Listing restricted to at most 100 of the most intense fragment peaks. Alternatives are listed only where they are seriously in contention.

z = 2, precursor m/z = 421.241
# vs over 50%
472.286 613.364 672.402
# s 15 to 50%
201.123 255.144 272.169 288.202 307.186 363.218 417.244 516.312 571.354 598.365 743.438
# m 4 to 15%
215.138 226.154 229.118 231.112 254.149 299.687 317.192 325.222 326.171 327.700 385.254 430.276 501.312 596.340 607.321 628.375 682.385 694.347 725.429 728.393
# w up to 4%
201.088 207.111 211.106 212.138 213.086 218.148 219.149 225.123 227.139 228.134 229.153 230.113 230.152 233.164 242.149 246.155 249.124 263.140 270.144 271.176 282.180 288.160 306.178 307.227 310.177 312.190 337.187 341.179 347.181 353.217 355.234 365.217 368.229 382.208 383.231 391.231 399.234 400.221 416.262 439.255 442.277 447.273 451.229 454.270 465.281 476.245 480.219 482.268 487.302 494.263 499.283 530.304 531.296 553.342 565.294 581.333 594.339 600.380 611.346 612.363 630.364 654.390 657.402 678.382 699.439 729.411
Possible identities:
1) IDPVEIR [0.50]
2) LDPVELR [0.50]
Observed mass: 840.467 Da
Peak assignments for the leading candidate: [(613.36, "y5"), (307.19, "y5++"), (516.31, "y4"), (417.24, "y3"), (288.20, "y2"), (201.12, "a2"), (728.39, "y6"), (229.12, "b2"), (326.17, "b3"), (596.34, "y5-NH3"), (399.23, "y3-H2O"), (271.18, "y2-NH3"), (439.26, "int PVEI"), (400.22, "y3-NH3"), (499.28, "y4-NH3"), (211.11, "b2-H2O")]

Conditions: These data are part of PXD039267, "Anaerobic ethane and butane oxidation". Enzyme: trypsin. For these measurements the instrument was Q Exactive and fragmentation was done by HCD.